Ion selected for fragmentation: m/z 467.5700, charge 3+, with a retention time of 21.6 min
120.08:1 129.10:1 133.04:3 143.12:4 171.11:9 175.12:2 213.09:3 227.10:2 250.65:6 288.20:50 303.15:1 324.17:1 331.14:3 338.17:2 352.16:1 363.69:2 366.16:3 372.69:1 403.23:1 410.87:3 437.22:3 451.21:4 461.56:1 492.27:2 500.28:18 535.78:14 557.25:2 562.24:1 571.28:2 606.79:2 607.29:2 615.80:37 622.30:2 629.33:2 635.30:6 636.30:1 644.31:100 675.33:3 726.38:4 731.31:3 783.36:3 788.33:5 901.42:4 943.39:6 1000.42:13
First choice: LGC(+57.02)SRTPEPDIR - secure, 99%
Backbone bonds with an ion: 10 of 11
Precursor neutral mass: 1399.688 Da
Order not shown by the fragments: R5-T6
Annotated peaks: 644.31 = y11++ | 288.20 = y2+ | 615.80 = y10++ | 500.28 = y4+ | 535.78 = y9++ | 171.11 = b2+ | 250.65 = y4++ | 635.30 = y11-H2O++ | 451.21 = b8++ | 143.12 = a2+ | 901.42 = b8+ | 726.38 = y6+ | 133.04 = imm C(cam) | 675.33 = b6+ | 331.14 = b3+ | 213.09 = int. PD | 410.87 = y10+++ | 175.12 = y1+ | 557.25 = b10++ | 492.27 = y8++ | 629.33 = y5+ | 227.10 = int. PE | 607.29 = y10-H2O++ M+1 | 338.17 = b6++ | 363.69 = y6++ | 606.79 = y10-H2O++ | 403.23 = y3+ | 461.56 = precursor-H2O+++ | 303.15 = a3+

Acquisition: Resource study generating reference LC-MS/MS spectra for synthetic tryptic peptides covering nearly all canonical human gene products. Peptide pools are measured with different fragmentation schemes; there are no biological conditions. The sample: run type: standard. Method used for fragmentation: HCD. Material: synthetic peptides.